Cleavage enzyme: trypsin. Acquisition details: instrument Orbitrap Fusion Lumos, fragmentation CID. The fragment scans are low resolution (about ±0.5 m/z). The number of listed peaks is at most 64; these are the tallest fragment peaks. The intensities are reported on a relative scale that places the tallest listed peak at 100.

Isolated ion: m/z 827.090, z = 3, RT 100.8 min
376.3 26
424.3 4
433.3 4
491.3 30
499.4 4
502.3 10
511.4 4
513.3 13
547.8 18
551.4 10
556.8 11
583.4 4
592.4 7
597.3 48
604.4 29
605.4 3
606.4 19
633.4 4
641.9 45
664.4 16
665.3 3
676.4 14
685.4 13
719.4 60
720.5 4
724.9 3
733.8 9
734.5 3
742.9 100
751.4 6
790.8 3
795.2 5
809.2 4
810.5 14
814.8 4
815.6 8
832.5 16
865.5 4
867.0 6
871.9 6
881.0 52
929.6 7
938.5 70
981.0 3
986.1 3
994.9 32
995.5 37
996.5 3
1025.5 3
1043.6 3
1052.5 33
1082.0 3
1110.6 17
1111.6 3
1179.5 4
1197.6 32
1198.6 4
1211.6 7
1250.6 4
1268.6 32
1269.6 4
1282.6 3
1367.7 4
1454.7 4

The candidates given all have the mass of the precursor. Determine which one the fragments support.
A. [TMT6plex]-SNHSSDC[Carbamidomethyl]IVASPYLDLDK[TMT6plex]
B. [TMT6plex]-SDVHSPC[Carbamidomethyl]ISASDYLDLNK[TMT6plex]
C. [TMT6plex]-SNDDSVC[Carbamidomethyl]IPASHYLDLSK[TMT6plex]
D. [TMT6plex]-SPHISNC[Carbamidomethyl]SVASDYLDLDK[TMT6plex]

Select D ([TMT6plex]-SPHISNC[Carbamidomethyl]SVASDYLDLDK[TMT6plex]). b and y ions matched to peaks: 15 for A, 13 for B, 4 for C and 30 for D.

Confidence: confident
Assignments: 376.3 = y1; 491.3 = y2; 604.4 = y3; 719.4 = y4; 832.5 = y5; 995.5 = y6; 1110.6 = y7; 1197.6 = y8; 1268.6 = y9; 1367.7 = y10; 1454.7 = y11; 1082.0 = y17(2+); 551.4 = b3; 664.4 = b4; 751.4 = b5; 865.5 = b6; 433.3 = b6(2+); 1025.5 = b7; 513.3 = b7(2+); 556.8 = b8(2+); 1211.6 = b9; 606.4 = b9(2+); 1282.6 = b10; 641.9 = b10(2+); 685.4 = b11(2+); 742.9 = b12(2+); 881.0 = b14(2+); 938.5 = b15(2+); 994.9 = b16(2+); 1052.5 = b17(2+); 1179.5 = y8-H2O; 1250.6 = y9-H2O; 547.8 = b8-H2O(2+); 597.3 = b9-H2O(2+); 676.4 = b11-H2O(2+); 733.8 = b12-H2O(2+); 871.9 = b14-H2O(2+); 929.6 = b15-H2O(2+); 1043.6 = b17-H2O(2+); 605.4 = y3+i; 665.3 = b4+i; 720.5 = y4+i; 996.5 = y6+i; 1111.6 = y7+i; 1198.6 = y8+i; 1269.6 = y9+i